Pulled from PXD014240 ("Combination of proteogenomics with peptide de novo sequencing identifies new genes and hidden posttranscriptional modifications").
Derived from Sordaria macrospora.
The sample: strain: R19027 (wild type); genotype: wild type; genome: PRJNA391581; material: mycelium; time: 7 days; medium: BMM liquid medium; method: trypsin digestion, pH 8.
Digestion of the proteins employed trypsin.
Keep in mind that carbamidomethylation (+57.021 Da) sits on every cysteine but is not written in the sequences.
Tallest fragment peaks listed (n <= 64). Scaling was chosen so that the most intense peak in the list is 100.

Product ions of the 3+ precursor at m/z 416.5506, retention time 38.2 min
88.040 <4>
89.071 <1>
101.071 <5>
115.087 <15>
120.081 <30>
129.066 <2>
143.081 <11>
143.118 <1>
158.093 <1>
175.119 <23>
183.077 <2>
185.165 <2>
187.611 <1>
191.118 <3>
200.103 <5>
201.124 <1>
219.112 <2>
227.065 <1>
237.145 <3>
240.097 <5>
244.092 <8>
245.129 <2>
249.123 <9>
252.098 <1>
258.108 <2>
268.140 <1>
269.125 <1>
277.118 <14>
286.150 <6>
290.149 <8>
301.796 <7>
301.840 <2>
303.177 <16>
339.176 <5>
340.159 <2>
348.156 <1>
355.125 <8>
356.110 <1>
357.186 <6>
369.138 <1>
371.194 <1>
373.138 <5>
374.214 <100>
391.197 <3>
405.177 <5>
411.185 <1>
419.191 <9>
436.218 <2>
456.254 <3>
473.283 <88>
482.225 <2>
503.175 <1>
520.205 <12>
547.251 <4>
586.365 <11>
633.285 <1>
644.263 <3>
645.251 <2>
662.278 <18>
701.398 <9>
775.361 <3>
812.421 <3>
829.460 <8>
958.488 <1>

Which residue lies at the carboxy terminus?
Arginine, i.e. R.

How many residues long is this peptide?
11 residues.

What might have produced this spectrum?
* AAFEQDLVAQR	99%

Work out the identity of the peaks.
y3 (374.214) | y4 (473.283) | immonium F (120.081) | y1 (175.119) | b6 (662.278) | y2 (303.177) | a2 (115.087) | int(FE) (277.118) | int(FEQD) (520.205) | y5 (586.365) | b2 (143.081) | int(FE-CO) (249.123) | b4 (419.191) | y6 (701.398) | int(EQD-H2O) (355.125) | int(QD) (244.092) | b3 (290.149) | y3-NH3 (357.186) | y2-NH3 (286.150) | int(EQ-H2O) (240.097) | int(FEQ) (405.177) | int(AQ) (200.103) | int(EQD) (373.138) | immonium Q (101.071) | immonium D (88.040) | b5 (547.251) | a4 (391.197) | y4-NH3 (456.254) | int(AF-CO) (191.118) | y4²⁺ (237.145) | b7 (775.361) | y7-NH3 (812.421) | b6-H2O (644.263) | int(AF) (219.112) | int(EQ) (258.108) | b6-NH3 (645.251) | y8 (958.488) | int(AFE) (348.156) | y1-NH3 (158.093) | y3²⁺ (187.611)